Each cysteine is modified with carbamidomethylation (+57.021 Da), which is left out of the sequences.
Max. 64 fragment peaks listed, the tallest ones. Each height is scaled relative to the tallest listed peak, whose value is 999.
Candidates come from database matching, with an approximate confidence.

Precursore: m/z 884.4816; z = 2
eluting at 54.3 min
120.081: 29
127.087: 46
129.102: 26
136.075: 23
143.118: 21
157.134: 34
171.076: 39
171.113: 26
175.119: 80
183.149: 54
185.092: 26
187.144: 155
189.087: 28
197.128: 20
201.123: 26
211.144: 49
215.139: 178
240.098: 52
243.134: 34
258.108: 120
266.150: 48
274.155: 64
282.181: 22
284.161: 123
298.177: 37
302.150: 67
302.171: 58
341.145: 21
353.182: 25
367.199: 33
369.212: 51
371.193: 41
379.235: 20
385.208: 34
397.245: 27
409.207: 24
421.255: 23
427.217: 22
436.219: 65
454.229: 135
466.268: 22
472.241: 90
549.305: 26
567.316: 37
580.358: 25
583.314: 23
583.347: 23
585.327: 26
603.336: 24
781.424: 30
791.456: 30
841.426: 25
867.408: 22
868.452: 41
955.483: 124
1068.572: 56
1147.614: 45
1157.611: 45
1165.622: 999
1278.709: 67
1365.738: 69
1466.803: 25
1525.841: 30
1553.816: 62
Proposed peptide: TLSTSLPLSSSSSVFVR
P(correct): 99%
PTMs: none | Formula: C77H130N20O27 | Monoisotopic mass: 1766.9414 Da | Precursor mass error: +4.1 ppm | Explained intensity: 65% | Cleavages seen: 11 of 16 | Species: Homo sapiens | Measured neutral mass: 1766.949 Da | Residues the ladder does not order: T1-L2, S11-V14, F15-V16
Labelled peaks: y11+ (1165.62); b2+ (215.14); a2+ (187.14); y9+ (955.48); b3-H2O+ (284.16); b5-H2O+ (472.24); y1+ (175.12); y13+ (1365.74); y12+ (1278.71); y15+ (1553.82); b3+ (302.17); y10+ (1068.57); LP-CO internal (183.15); LP internal (211.14); y11-H2O+ (1147.61); y8+ (868.45); ST-H2O internal (171.08); SLP internal (298.18); b4-H2O+ (385.21); y7+ (781.42); Imm-F (120.08); ST internal (189.09); LS internal (201.12); b6-H2O+ (585.33); b6+ (603.34); y3+ (421.26); y11++ (583.31); b2-H2O+ (197.13)

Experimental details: Organism: Homo sapiens. The sample: clinical group: histologically normal; time: adult; material: monocytes; extract: basic reversed-phase peptide fractionation; method: basic reversed-phase fractionation, LTQ Orbitrap Elite; fraction: 02. Ions fragmented via HCD.